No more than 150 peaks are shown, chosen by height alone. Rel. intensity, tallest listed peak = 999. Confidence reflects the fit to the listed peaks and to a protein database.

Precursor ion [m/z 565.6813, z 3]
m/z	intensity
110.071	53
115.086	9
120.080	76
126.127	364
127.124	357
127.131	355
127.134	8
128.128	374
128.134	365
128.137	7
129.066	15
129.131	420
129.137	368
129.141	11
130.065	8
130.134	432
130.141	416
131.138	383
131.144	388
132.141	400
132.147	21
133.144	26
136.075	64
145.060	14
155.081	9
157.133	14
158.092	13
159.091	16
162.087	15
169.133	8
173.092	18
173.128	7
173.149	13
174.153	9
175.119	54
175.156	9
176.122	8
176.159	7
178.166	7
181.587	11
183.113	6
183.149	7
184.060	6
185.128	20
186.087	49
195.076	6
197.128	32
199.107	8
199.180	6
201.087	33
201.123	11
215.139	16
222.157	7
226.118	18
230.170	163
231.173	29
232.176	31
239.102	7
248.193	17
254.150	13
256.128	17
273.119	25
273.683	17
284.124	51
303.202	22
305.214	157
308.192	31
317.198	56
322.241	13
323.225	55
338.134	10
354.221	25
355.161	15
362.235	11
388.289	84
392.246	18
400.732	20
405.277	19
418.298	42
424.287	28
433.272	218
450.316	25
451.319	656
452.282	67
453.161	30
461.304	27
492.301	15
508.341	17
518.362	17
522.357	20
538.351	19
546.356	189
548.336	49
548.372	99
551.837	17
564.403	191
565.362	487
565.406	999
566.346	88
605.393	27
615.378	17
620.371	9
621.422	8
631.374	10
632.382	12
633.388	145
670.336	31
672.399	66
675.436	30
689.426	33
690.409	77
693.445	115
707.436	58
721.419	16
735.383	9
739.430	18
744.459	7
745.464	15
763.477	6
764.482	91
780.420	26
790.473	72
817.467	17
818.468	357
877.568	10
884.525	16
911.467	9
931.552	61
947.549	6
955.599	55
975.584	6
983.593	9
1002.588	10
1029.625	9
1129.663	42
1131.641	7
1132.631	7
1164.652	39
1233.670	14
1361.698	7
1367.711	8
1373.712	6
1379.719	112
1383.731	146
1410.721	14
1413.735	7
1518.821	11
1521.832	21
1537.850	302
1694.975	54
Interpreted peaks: 126.127 reporter, 127.124 reporter, 127.131 reporter, 127.134 reporter, 128.128 reporter, 128.134 reporter, 128.137 reporter, 129.131 reporter, 129.137 reporter, 129.141 reporter, 130.134 reporter, 130.141 reporter, 131.138 reporter, 131.144 reporter, 132.141 reporter, 132.147 reporter, 133.144 reporter, 145.060 int SG, 157.133 int LA-CO, 158.092 int GQ-CO, 173.092 int AE-CO, 173.128 int LS-CO, 183.113 int LS-H2O, 185.128 int LA, 186.087 int GQ, 201.087 int AE, 201.123 int LS, 273.119 int SGQ, 305.214 intact tag, 405.277 a1, 433.272 b1, 451.319 y1, 518.362 a2, 546.356 b2, 605.393 a3, 615.378 b3-H2O, 633.388 b3, 672.399 b4-H2O, 675.436 y3-H2O, 690.409 b4, 693.445 y3, 764.482 y4, 790.473 a5, 818.468 b5, 877.568 y5, 931.552 b6, 1002.588 b7, 1131.641 b8
Suggested sequence: (tmtpro)-QLSGQLAELK(tmtpro)
Match confidence: very high
Mods: a TMTpro tag on the N-terminus and a TMTpro tag on K10 | Theoretical neutral mass: 1694.0224 Da | Share of listed intensity explained: 61% | Protein: Inositol 1,4,5-trisphosphate-gated calcium channel ITPR2 (Itpr2, Q9Z329) | Residues: 2662-2671 | Organism: Mus musculus

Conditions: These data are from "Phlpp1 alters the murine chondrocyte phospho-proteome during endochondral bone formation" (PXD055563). This one is from Mus musculus. The sample: material: chondrocytes; extract: total protein (unenriched); fraction: 09. Proteins were digested with trypsin. These spectra were measured on Orbitrap Fusion Lumos.